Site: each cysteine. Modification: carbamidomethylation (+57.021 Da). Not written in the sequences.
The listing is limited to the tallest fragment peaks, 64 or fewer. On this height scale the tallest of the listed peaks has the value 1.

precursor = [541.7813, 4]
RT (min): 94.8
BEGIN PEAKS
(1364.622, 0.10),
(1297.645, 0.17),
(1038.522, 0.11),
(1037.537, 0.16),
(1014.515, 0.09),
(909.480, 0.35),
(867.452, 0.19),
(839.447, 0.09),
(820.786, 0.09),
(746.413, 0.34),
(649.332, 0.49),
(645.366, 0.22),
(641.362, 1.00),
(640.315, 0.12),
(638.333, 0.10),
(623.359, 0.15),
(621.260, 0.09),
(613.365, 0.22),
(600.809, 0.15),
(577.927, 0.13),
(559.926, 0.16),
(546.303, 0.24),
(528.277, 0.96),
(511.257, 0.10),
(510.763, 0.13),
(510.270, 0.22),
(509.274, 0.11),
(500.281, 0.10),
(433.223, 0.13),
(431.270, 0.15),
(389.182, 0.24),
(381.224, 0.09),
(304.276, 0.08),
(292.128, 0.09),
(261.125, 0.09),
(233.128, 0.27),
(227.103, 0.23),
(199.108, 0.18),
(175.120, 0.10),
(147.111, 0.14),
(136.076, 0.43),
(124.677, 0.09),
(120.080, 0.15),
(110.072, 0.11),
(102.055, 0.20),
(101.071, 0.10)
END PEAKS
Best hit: ERIEIPEPYQYTVDQKR
Posterior probability: 99%
Next best: none close
PTMs: none
Formula: C96H150N26O31
Theoretical neutral mass: 2163.0960 Da
Explained intensity: 82%
Cleavages seen: 11 of 16
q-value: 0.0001
Source protein: 2-oxoglutarate dehydrogenase, mitochondrial (KGD1, P20967)
Taxon: Saccharomyces cerevisiae
Order taken from the database: E1-E4, P6-E7, Q15-K16
Peak annotations:
BEGIN PEAKS
(1364.622, 0.10) unassigned,
(1297.645, 0.17) y10,
(1038.522, 0.11) unassigned,
(1037.537, 0.16) y8,
(1014.515, 0.09) unassigned,
(909.480, 0.35) y7,
(867.452, 0.19) b7,
(839.447, 0.09) unassigned,
(820.786, 0.09) unassigned,
(746.413, 0.34) y6,
(649.332, 0.49) y10^2+,
(645.366, 0.22) y5,
(641.362, 1.00) b5,
(640.315, 0.12) y10-H2O^2+,
(638.333, 0.10) unassigned,
(623.359, 0.15) b5-H2O,
(621.260, 0.09) unassigned,
(613.365, 0.22) a5,
(600.809, 0.15) y9^2+,
(577.927, 0.13) unassigned,
(559.926, 0.16) unassigned,
(546.303, 0.24) y4,
(528.277, 0.96) b4,
(511.257, 0.10) b4-NH3,
(510.763, 0.13) y8-NH3^2+,
(510.270, 0.22) b4-H2O,
(509.274, 0.11) unassigned,
(500.281, 0.10) a4,
(433.223, 0.13) y10^3+,
(431.270, 0.15) y3,
(389.182, 0.24) internal-PYQ,
(381.224, 0.09) b3-H2O,
(304.276, 0.08) unassigned,
(292.128, 0.09) internal-YQ,
(261.125, 0.09) internal-PY,
(233.128, 0.27) internal-PY-CO,
(227.103, 0.23) internal-PE,
(199.108, 0.18) internal-PE-CO,
(175.120, 0.10) y1,
(147.111, 0.14) unassigned,
(136.076, 0.43) immonium Y,
(124.677, 0.09) unassigned,
(120.080, 0.15) unassigned,
(110.072, 0.11) unassigned,
(102.055, 0.20) a1,
(101.071, 0.10) immonium Q
END PEAKS

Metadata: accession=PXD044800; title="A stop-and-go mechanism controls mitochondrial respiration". Organism: Saccharomyces cerevisiae. The protease used was trypsin. Tandem mass spectra were obtained on Orbitrap Exploris 480.